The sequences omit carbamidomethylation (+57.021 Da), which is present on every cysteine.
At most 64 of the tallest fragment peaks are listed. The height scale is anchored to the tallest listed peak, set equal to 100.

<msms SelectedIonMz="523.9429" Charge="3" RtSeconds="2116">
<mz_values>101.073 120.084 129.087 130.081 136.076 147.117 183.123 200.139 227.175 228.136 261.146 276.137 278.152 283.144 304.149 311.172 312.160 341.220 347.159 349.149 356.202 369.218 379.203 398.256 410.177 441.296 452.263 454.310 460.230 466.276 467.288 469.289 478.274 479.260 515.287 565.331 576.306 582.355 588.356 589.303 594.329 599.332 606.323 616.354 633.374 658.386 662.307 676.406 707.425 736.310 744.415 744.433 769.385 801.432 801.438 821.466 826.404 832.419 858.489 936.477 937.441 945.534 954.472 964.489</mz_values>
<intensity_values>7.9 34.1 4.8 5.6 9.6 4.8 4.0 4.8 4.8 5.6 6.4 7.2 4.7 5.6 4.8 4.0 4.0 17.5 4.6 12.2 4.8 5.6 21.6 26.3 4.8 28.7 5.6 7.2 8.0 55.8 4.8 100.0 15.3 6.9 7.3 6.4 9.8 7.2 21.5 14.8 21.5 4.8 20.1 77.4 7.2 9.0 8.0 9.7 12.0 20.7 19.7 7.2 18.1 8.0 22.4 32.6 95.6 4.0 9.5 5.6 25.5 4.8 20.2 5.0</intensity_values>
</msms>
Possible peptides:
1) RLQAFQGYQVTMK (secure)
Mods: none
Calculated monoisotopic mass: 1568.8133 Da
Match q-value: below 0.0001
Residues whose order the peaks leave open: R1-Q3
Labelled peaks: 101.073 is Imm-Q | 120.084 is Imm-F | 136.076 is Imm-Y | 147.117 is y1 | 200.139 is int QV-CO | 228.136 is int QV | 276.137 is int FQ | 278.152 is y2 | 349.149 is int QGY | 379.203 is y3 | 398.256 is b3 | 441.296 is a4 | 452.263 is b4-NH3 | 460.230 is int QVTM | 469.289 is b4 | 478.274 is y4 | 588.356 is a5 | 589.303 is y5-NH3 | 599.332 is b5-NH3 | 606.323 is y5 | 616.354 is b5 | 744.415 is b6 | 769.385 is y6 | 801.438 is b7 | 826.404 is y7 | 936.477 is y8-H2O | 937.441 is y8-NH3 | 954.472 is y8 | 964.489 is b8

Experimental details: Digestion enzyme: trypsin.